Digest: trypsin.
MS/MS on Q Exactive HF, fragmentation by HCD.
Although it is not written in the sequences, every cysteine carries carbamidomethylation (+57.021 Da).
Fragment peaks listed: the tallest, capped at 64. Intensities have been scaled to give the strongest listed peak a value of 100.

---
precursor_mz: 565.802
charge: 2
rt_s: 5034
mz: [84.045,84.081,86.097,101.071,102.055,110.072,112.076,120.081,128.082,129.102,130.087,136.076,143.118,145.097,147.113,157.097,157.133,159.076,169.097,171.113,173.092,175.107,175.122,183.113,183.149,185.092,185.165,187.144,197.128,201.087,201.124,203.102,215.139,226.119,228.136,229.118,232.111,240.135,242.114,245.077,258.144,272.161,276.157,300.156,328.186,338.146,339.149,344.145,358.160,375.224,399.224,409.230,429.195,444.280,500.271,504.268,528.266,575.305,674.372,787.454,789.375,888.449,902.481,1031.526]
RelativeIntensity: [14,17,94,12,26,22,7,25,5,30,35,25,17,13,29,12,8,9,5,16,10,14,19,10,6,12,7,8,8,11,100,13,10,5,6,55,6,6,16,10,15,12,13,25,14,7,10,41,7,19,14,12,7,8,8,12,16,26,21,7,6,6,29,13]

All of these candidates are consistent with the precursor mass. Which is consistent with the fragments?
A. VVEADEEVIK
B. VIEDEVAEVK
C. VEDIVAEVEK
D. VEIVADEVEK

(C)
Ion types: b and y; matched: 4 for A, 4 for B, 11 for C and 7 for D.

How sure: 0.99
Peak assignments: {"Imm-E-H2O": 84.045, "Imm-K-NH3": 84.081, "Imm-L/I": 86.097, "Imm-E": 102.055, "y1-H2O": 129.102, "y1-NH3": 130.087, "int(VA-CO)": 143.118, "y1": 147.113, "int(VA)": 171.113, "int(AE-CO)": 173.092, "int(AE)": 201.087, "a2": 201.124, "b2": 229.118, "int(ED)": 245.077, "y2-H2O": 258.144, "y2": 276.157, "int(VAE)": 300.156, "int(DIV)": 328.186, "b3": 344.145, "int(EDI)": 358.160, "y3": 375.224, "int(DIVA)": 399.224, "int(AEVE)": 429.195, "y4": 504.268, "y5": 575.305, "y6": 674.372, "y7": 787.454, "y8": 902.481, "y9": 1031.526}